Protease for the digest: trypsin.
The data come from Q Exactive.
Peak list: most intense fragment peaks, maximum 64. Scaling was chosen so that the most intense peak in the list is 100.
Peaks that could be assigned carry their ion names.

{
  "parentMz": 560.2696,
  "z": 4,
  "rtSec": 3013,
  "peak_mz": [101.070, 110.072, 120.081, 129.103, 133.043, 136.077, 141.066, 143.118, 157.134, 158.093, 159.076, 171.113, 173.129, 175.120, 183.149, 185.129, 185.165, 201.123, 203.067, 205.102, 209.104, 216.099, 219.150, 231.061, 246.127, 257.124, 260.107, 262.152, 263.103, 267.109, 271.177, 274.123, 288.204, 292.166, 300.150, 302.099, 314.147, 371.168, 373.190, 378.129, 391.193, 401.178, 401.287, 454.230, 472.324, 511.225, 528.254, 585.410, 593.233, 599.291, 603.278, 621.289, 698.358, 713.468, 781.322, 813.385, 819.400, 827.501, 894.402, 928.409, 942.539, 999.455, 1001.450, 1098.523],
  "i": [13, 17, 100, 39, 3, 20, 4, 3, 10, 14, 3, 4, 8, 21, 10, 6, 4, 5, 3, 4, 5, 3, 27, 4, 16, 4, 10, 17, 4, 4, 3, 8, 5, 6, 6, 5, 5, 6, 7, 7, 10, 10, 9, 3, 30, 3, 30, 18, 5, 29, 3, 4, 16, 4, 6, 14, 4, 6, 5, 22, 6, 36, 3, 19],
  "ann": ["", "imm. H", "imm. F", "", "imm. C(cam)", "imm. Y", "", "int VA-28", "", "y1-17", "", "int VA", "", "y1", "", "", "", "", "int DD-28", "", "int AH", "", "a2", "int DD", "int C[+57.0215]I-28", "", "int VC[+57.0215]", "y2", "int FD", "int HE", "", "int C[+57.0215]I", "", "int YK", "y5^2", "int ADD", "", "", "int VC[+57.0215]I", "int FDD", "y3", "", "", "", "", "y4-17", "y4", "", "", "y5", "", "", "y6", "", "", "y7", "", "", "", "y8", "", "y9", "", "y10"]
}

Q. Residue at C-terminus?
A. R = arginine.

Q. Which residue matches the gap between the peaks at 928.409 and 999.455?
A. The spacing of 71.046 matches alanine (A), whose residue mass is 71.037.

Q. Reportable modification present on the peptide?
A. Yes. Reportable: carbamidomethylation on C8.

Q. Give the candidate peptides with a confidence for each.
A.
1. VFDDYKVC[+57.0215]IVADDVAHESR - secure
Likely also present: NAQSPIQDNQIALIR/3 at m/z 560.97, with y2 288.20, b3 314.15, b4 401.18, y3 401.29, y4 472.32, y5 585.41, y6 713.47, y8 942.54